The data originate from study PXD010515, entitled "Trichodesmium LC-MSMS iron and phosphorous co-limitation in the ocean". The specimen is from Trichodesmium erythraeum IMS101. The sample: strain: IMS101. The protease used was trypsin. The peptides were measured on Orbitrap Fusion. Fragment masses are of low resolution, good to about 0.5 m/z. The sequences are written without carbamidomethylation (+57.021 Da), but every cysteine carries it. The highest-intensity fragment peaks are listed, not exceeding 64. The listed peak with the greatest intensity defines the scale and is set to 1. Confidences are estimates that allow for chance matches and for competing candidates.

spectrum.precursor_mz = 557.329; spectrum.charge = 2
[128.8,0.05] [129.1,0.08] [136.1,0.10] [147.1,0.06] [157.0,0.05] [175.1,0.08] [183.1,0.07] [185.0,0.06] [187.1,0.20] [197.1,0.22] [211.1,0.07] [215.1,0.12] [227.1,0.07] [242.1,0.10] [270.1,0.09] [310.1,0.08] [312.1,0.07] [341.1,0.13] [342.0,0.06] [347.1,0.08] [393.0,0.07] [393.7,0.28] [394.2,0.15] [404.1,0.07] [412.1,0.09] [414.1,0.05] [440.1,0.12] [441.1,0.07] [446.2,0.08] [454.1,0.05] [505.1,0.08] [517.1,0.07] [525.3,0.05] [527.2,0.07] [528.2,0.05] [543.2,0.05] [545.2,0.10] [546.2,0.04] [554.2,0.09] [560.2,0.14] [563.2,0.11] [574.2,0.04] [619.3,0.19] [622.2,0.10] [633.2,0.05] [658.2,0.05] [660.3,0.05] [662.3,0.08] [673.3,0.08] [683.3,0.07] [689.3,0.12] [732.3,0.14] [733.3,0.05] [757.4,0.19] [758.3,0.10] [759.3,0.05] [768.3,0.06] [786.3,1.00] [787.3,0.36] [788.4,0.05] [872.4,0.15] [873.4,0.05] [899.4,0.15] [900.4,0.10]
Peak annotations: 147.1: y1, 187.1: a2, 197.1: b2-H2O, 215.1: b2, 242.1: y2-H2O, 310.1: b3-H2O, 347.1: y3, 393.7: y7++, 446.2: y4, 543.2: y5-NH3, 554.2: b5, 560.2: y5, 689.3: y6, 768.3: y7-H2O, 786.3: y7, 787.3: y7 isotope, 899.4: y8, 900.4: y8 isotope
Plausible peptides:
1. LTLPENVSLK: 99%
Formula: C50H88N12O16
Monoisotopic mass: 1112.6441 Da
Explained intensity: 47%
Cleavages seen: 7 of 9
Organism: Trichodesmium erythraeum
Precursor neutral mass: 1112.643 Da